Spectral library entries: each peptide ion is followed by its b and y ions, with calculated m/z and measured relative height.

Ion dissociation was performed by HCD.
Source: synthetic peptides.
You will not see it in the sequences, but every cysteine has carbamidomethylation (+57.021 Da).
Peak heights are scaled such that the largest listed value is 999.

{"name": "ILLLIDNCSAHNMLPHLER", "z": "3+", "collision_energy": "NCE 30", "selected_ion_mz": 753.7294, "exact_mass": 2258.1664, "peaks": [[175.119, 130, "y1"], [227.175, 999, "b2"], [304.162, 34, "y2"], [340.259, 378, "b3"], [417.246, 26, "y3"], [453.344, 92, "b4"], [554.305, 58, "y4"], [573.795, 73, "y9++"], [651.357, 703, "y5"], [732.845, 66, "y12++"], [764.441, 127, "y6"], [789.867, 291, "y13++"], [847.380, 568, "y14++"], [903.922, 832, "y15++"], [960.464, 559, "y16++"], [1009.525, 192, "y8"], [1017.006, 623, "y17++"], [1073.548, 80, "y18++"], [1146.584, 135, "y9"], [1217.621, 63, "y10"], [1304.653, 67, "y11"]]}

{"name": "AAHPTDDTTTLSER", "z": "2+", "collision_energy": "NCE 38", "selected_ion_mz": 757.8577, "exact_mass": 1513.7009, "peaks": [[175.119, 203, "y1"], [280.140, 703, "b3"], [304.162, 11, "y2"], [391.194, 65, "y3"], [504.278, 43, "y4"], [605.325, 53, "y5"], [618.291, 56, "y11++"], [686.821, 12, "y12++"], [706.373, 49, "y6"], [708.295, 9, "b7"], [807.421, 327, "y7"], [922.448, 223, "y8"], [1037.475, 126, "y9"], [1138.522, 186, "y10"], [1235.575, 999, "y11"]]}

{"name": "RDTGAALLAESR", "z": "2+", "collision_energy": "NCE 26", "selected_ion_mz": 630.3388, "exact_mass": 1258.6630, "peaks": [[175.119, 138, "y1"], [262.151, 999, "y2"], [272.135, 138, "b2"], [373.183, 13, "b3"], [399.727, 58, "b8++"], [435.246, 18, "b9++"], [575.315, 18, "y5"], [685.363, 93, "b7"], [688.399, 40, "y6"], [798.447, 122, "b8"], [869.484, 88, "b9"], [887.495, 25, "y9"], [988.542, 180, "y10"], [998.527, 825, "b10"], [1085.559, 121, "b11"], [1103.569, 141, "y11"]]}

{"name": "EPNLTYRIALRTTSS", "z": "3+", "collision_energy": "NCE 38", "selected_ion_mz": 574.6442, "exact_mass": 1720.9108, "peaks": [[106.050, 153, "y1"], [193.082, 124, "y2"], [502.796, 105, "y9++"], [551.278, 52, "y5"], [584.328, 416, "y10++"], [634.852, 999, "y11++"], [664.362, 149, "y6"], [664.378, 149, "b11++"], [691.394, 295, "y12++"], [735.400, 217, "y7"], [748.415, 499, "y13++"], [848.484, 151, "y8"]]}

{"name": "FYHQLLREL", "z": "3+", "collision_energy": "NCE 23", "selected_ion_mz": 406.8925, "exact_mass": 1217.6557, "peaks": [[132.102, 38, "y1"], [224.603, 7, "b3++"], [261.145, 1, "y2"], [265.668, 9, "y4++"], [288.632, 46, "b4++"], [311.139, 8, "b2"], [322.211, 7, "y5++"], [345.174, 13, "b5++"], [386.240, 13, "y6++"], [417.246, 155, "y3"], [448.198, 77, "b3"], [454.769, 285, "y7++"], [479.767, 48, "b7++"], [530.330, 295, "y4"], [536.301, 999, "y8++"], [544.288, 47, "b8++"], [576.257, 51, "b4"], [643.414, 110, "y5"], [689.341, 31, "b5"], [771.472, 165, "y6"], [908.531, 2, "y7"]]}